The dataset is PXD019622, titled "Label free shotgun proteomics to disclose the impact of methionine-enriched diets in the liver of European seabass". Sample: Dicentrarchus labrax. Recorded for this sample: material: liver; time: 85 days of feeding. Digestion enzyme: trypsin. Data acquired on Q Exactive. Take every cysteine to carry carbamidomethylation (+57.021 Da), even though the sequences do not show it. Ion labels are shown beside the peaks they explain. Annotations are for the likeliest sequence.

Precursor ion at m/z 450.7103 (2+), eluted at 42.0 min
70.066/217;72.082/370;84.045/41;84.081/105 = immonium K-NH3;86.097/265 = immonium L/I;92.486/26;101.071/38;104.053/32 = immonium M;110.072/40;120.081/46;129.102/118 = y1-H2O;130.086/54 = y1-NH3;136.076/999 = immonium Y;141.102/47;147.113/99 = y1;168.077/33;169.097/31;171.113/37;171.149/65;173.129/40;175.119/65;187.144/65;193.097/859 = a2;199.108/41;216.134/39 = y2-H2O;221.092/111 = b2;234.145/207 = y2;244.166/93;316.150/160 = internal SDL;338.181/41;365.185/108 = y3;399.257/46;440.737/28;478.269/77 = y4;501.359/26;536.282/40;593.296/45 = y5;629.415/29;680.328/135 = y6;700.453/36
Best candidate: GYSDLMSK
Reliability: very high, 99%
Molecular formula: C38H61N9O14S
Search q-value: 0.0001
Neutral mass: 899.406 Da
Order not fixed by the main ion series: G1-Y2